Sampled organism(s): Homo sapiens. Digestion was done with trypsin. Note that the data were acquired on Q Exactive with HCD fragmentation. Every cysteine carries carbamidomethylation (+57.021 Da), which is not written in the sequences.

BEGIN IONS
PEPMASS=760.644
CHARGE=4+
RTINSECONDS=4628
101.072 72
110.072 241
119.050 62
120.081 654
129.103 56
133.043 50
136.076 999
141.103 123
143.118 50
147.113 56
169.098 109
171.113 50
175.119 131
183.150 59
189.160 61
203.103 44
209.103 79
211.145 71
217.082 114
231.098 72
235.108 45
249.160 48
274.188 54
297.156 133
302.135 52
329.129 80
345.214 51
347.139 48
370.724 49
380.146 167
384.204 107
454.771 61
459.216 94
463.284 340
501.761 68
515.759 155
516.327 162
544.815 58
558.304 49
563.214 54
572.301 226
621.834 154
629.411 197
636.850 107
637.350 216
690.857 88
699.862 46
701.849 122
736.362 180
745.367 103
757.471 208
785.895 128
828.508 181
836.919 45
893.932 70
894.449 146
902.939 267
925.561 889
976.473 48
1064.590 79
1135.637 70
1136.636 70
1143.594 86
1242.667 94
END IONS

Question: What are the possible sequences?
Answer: {"TEALNHHNLLVCSVTDFYPAQIK[+114.0429]VR": "99%"}

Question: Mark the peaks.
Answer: imm(Q) at 101.072, imm(H) at 110.072, imm(F) at 120.081, imm(C(cam)) at 133.043, imm(Y) at 136.076, int. PA-CO at 141.103, int. PA at 169.098, y1 at 175.119, a2 at 203.103, int. TD at 217.082, b2 at 231.098, y2 at 274.188, int. PAQ at 297.156, b3 at 302.135, int. VCS-H2O at 329.129, int. VCS at 347.139, y5-NH3^2 at 370.724, y7-NH3^2 at 454.771, b8^2 at 459.216, y7^2 at 463.284, b9^2 at 515.759, y3 at 516.327, y8^2 at 544.815, b10^2 at 572.301, b11^2 at 621.834, y4 at 629.411, b12^2 at 701.849, b13-H2O^2 at 736.362, b13^2 at 745.367, y5 at 757.471, b14-H2O^2 at 785.895, y6 at 828.508, b15-NH3^2 at 836.919, b16-H2O^2 at 893.932, b16^2 at 902.939, y7 at 925.561, b17^2 at 976.473, b10 at 1143.594, b11 at 1242.667